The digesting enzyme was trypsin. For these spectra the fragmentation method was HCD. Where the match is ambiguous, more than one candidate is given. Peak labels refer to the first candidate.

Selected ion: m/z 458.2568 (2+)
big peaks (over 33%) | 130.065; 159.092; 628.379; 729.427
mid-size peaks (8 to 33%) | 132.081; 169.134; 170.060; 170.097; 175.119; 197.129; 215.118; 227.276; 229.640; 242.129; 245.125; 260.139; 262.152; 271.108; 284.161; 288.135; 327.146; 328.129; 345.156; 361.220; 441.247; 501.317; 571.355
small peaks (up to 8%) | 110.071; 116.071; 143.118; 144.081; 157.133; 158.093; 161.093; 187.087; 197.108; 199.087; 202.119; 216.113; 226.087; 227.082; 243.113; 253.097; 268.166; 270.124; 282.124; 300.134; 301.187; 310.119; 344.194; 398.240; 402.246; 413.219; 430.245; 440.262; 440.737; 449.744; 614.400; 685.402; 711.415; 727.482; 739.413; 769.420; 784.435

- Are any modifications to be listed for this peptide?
  No, none to report.

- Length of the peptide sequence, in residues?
  8 amino acid residues.

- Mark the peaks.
  y1 +R = 175.119; y2 +S = 262.152; y3 +V = 361.220; y4(2+) +P = 229.640; y5 +I = 571.355; y6 +G = 628.379; y7 +T = 729.427; b2 +WT = 288.135; b3 +G = 345.156; y1-17 = 158.093; y2-17 = 245.125; y3-17 = 344.194; y4-18 = 440.262; y4-17 = 441.247; y7-18 = 711.415; b2-18 = 270.124; b3-18 = 327.146; a2 = 260.139; precursor-17(2+) = 449.744; PV-28 internal = 169.134; PV internal = 197.129; GIP internal = 268.166; PVS internal = 284.161; W immonium = 159.092

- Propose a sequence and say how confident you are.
  WTGIPVSR (99%)

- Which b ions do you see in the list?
  b2 and b3.

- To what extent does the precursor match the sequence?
  The theoretical m/z is 458.2560, which gives an error of +1.8 ppm.

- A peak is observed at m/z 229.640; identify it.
  The ion at m/z 229.640 is y4(2+), corresponding to the last 4 residues (PVSR), charge 2+.